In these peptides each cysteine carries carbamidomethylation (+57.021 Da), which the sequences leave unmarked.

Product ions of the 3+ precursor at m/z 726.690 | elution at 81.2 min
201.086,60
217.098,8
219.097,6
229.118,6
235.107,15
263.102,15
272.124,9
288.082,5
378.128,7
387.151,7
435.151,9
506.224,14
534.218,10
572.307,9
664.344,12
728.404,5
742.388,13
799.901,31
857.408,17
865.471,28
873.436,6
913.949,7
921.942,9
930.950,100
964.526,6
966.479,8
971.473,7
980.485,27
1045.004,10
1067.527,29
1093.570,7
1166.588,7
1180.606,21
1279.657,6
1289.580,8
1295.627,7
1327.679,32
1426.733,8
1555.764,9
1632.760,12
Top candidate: FDDGVFLSDHRPVFLDVEA [very high, 98%]
Molecular formula: C100H144N24O31; Theoretical neutral mass: 2177.0429 Da; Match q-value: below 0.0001; Source protein: Endonuclease/exonuclease/phosphatase domain-containing protein (SMACR_02546, A0A8S8ZST3); Organism: Sordaria macrospora; Measured neutral mass: 2177.048 Da; Order not shown by the fragments: F1-D2, F6-R11, P12-L15
Explained peaks:
201.086,60 [y2-H2O]
217.098,8 [?]
219.097,6 [y2]
229.118,6 [internal-LD]
235.107,15 [a2]
263.102,15 [b2]
272.124,9 [internal-DGV]
288.082,5 [internal-DDG]
378.128,7 [b3]
387.151,7 [internal-DDGV]
435.151,9 [b4]
506.224,14 [a5]
534.218,10 [b5]
572.307,9 [internal-PVFLD]
664.344,12 [?]
728.404,5 [?]
742.388,13 [?]
799.901,31 [?]
857.408,17 [?]
865.471,28 [?]
873.436,6 [b15²⁺]
913.949,7 [?]
921.942,9 [b16-H2O²⁺]
930.950,100 [b16²⁺]
964.526,6 [?]
966.479,8 [?]
971.473,7 [b17-H2O²⁺]
980.485,27 [b17²⁺]
1045.004,10 [b18²⁺]
1067.527,29 [?]
1093.570,7 [?]
1166.588,7 [?]
1180.606,21 [?]
1279.657,6 [?]
1289.580,8 [b11]
1295.627,7 [?]
1327.679,32 [?]
1426.733,8 [?]
1555.764,9 [?]
1632.760,12 [?]

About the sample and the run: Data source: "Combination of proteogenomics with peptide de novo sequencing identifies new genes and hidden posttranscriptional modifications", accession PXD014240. Source organism: Sordaria macrospora. Conditions of this sample: strain: R19027 (wild type); genotype: wild type; genome: PRJNA391581; material: mycelium; time: 7 days; medium: BMM liquid medium; method: trypsin digestion, pH 8. The digesting enzyme was trypsin.